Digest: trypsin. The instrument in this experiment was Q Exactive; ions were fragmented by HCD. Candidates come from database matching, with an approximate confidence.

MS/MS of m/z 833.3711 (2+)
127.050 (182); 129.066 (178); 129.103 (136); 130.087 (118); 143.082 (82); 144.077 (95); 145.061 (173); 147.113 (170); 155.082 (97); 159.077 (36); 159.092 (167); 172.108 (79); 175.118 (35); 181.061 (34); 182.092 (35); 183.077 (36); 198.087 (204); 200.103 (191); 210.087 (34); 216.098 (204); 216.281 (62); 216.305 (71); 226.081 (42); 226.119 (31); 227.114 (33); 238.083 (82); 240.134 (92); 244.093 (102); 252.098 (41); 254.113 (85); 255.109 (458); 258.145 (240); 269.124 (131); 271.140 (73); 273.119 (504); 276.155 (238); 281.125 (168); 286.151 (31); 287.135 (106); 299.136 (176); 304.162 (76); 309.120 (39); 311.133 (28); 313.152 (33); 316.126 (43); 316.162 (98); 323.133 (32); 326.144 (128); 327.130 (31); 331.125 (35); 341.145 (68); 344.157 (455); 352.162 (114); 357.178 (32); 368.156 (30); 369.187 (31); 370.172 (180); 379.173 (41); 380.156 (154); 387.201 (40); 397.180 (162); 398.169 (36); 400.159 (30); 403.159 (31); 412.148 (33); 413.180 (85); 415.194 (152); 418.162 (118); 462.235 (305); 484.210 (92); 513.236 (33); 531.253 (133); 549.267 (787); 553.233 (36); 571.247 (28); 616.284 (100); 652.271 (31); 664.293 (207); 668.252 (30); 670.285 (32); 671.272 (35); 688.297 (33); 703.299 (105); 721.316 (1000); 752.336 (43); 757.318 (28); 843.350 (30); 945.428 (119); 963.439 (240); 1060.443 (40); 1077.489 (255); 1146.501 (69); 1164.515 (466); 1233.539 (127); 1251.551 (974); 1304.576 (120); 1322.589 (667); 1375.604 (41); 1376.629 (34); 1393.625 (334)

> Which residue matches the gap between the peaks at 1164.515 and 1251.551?
The gap is 87.036, which matches serine (S), residue mass 87.032.

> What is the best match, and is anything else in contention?
GSQAASSNELGDSWEK, probability 99%

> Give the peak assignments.
y1 = 147.11 | y2 = 276.16 | y3 = 462.24 | y4 = 549.27 | y5 = 664.29 | y6 = 721.32 | y8 = 963.44 | y9 = 1077.49 | y10 = 1164.52 | y11 = 1251.55 | y12 = 1322.59 | y13 = 1393.63 | b2 = 145.06 | b3 = 273.12 | b4 = 344.16 | b5 = 415.19 | b8 = 703.30 | b10 = 945.43 | y1-H2O = 129.10 | y1-NH3 = 130.09 | y2-H2O = 258.15 | y4-H2O = 531.25 | y10-H2O = 1146.50 | y11-H2O = 1233.54 | y12-H2O = 1304.58 | y13-H2O = 1375.60 | y14-H2O(2+) = 752.34 | b2-H2O = 127.05 | b3-H2O = 255.11 | b4-H2O = 326.14 | b4-NH3 = 327.13 | b5-H2O = 397.18 | b5-NH3 = 398.17 | b7-H2O = 571.25 | a4 = 316.16 | a5 = 387.20 | int(AA) = 143.08 | int(AS) = 159.08 | int(QA-CO) = 172.11 | int(SQ-H2O) = 198.09 | int(QA) = 200.10 | int(SQ) = 216.10 | int(NE-H2O) = 226.08 | int(NE) = 244.09 | int(SQA-H2O) = 269.12 | int(QAA) = 271.14 | int(SQA) = 287.14 | int(SNE) = 331.13 | int(NEL) = 357.18 | int(SWE) = 403.16 | imm W = 159.09

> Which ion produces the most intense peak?
Peak at m/z 721.316, assigned y6: the last 6 residues (GDSWEK), charge 1+.

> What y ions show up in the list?
y1, y2, y3, y4, y5, y6, y8, y9, y10, y11, y12 and y13.

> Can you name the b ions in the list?
b2, b3, b4, b5, b8 and b10.

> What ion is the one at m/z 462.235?
mz=462.235; ion=y3; description=the last 3 residues (WEK), charge 1+